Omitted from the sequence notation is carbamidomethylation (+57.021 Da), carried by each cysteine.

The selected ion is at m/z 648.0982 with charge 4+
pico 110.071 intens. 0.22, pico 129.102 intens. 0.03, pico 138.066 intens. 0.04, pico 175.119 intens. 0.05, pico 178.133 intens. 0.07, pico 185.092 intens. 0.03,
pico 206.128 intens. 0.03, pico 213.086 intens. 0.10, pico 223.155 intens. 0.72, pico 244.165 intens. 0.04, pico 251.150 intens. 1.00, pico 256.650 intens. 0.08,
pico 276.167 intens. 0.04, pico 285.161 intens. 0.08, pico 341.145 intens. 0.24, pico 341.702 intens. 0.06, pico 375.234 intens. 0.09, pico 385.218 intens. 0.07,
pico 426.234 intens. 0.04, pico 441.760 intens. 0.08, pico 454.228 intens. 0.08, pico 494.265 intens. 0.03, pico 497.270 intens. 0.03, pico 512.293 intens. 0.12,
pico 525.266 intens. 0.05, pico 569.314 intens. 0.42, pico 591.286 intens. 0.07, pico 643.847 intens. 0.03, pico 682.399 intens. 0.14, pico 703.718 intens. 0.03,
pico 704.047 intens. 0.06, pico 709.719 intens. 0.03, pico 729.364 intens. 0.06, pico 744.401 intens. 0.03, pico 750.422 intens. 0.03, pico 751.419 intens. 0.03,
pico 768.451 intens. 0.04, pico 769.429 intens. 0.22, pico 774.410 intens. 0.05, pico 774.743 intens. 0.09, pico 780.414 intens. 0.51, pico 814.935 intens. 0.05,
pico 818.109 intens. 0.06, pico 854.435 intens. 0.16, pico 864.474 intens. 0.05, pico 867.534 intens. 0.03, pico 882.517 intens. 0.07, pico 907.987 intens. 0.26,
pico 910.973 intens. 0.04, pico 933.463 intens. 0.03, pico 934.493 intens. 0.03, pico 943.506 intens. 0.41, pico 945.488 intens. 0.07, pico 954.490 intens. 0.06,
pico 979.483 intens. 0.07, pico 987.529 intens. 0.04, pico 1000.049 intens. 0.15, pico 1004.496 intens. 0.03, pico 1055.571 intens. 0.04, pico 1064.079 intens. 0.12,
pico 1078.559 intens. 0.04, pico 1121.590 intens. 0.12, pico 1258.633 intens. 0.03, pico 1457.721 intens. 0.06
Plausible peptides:
1. HLPDQLASVTRISSSDLSLGHVTR (prob. 0.99)
Elemental formula: C110H185N35O37
Calculated mass: 2588.3671 Da
Bonds covered: 18 of 23
From protein: Sedoheptulokinase (SHPK, Q9UHJ6)
Precursor neutral mass: 2588.364 Da
Peaks accounted for:
110.071,imm H
175.119,y1
185.092,int(PD-CO)
213.086,int(PD)
223.155,a2
251.150,b2
256.650,y4++
276.167,y2
285.161,y5++
341.145,int(PDQ)
341.702,y6++
375.234,y3
385.218,y7++
441.760,y8++
454.228,int(LPDQ)
512.293,y4
525.266,int(PDQLA)
569.314,y5
591.286,b5
682.399,y6
709.719,y20+++
744.401,b14-H2O++
751.419,y7-H2O
769.429,y7
780.414,y22+++
814.935,y15++
818.109,y23+++
854.435,b16++
864.474,y16++
882.517,y8
907.987,y17++
910.973,b17++
934.493,y18-H2O++
943.506,y18++
945.488,b18-H2O++
954.490,b18++
1000.049,y19++
1055.571,y20-NH3++
1064.079,y20++
1121.590,y21++
1258.633,y12

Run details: Sample source (organism): Homo sapiens. Proteins were digested with trypsin. MS/MS fragmentation: HCD.